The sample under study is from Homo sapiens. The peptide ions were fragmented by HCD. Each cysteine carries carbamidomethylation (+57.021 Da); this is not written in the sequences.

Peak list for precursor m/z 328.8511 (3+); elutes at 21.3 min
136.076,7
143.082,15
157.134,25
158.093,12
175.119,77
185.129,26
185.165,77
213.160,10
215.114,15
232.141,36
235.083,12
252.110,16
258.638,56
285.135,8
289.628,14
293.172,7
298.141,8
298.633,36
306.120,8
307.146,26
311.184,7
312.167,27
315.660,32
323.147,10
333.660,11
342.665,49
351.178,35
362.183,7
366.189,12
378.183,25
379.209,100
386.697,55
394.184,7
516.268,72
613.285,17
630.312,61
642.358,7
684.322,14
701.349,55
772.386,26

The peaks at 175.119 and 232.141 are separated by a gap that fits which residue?
For a gap of 57.022, the match is glycine (G), with residue mass 57.021.

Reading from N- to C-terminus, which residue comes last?
Arginine [R].

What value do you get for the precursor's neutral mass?
It is 983.531 Da, since (m/z − 1.00728) × 3 gives that value.

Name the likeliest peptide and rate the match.
VLAANHFGR
Match confidence: confident, 99%
Other possibilities: none

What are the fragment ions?
internal AA	143.08
internal LA-CO	157.13
y1-NH3	158.09
y1	175.12
internal LA	185.13
a2	185.17
b2	213.16
y2-NH3	215.11
y2	232.14
internal NH	252.11
y4 2+	258.64
internal HF	285.14
y5-NH3 2+	307.15
y5 2+	315.66
internal ANH	323.15
y6-NH3 2+	342.67
y6 2+	351.18
y3-NH3	362.18
y7-NH3 2+	378.18
y3	379.21
y7 2+	386.70
internal AANH	394.18
y4	516.27
y5-NH3	613.29
y5	630.31
y6-NH3	684.32
y6	701.35
y7	772.39